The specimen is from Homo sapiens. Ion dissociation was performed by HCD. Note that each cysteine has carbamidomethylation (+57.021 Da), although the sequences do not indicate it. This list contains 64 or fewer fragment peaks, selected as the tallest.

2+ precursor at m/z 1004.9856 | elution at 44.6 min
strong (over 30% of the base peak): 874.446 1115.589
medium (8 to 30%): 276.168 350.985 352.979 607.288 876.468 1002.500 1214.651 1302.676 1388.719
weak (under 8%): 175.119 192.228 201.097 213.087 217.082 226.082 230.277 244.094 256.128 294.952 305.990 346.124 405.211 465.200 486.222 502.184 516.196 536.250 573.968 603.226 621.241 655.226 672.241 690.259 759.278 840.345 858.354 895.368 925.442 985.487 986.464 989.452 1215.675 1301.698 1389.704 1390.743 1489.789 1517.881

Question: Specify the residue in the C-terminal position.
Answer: Arginine, symbol R.

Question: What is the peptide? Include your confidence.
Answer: SSSEETSSVLQPGIAMETR
Match confidence: almost certain, 99%

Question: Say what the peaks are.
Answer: y1 (175.12); int SE (217.08); b3-H2O (244.09); y2 (276.17); int SEE (346.12); y3 (405.21); b5-H2O (502.18); y4 (536.25); b6-H2O (603.23); y5 (607.29); b6 (621.24); b7-H2O (690.26); y8 (874.45); y9-NH3 (985.49); b10-H2O (989.45); y9 (1002.50); y10 (1115.59); y11 (1214.65); y12 (1301.70); y13 (1388.72); y14 (1489.79)